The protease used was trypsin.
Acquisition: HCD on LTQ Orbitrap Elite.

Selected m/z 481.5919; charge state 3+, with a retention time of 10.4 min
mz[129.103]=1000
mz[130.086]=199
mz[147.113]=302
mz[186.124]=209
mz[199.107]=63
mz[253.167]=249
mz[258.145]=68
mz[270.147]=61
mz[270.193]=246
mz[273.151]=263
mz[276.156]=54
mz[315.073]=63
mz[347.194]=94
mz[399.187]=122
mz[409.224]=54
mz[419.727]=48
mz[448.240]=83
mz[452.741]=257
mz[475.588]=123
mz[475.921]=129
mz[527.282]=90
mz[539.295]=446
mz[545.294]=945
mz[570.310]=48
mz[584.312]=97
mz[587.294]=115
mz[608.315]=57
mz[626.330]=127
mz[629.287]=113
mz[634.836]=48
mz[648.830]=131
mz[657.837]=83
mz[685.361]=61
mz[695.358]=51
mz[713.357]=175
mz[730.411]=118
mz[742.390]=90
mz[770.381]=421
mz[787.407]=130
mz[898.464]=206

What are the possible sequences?
1) IRPGDSSGKPTAEK (firm)

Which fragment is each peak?
129.10  y1-H2O
130.09  y1-NH3
147.11  y1
186.12  internal GK
199.11  internal PT
253.17  b2-NH3
258.15  y2-H2O
270.15  b5++
270.19  b2
273.15  y5++
276.16  y2
347.19  y3
399.19  internal PTAE
409.22  y8++
448.24  y4
452.74  y9++
475.59  p-H2O+++
475.92  p-NH3+++
527.28  y5-H2O
539.30  b5
545.29  y5
584.31  b12++
587.29  y12++
608.32  b6-H2O
626.33  b6
648.83  b13++
685.36  a7
713.36  b7
730.41  y7
742.39  a8
770.38  b8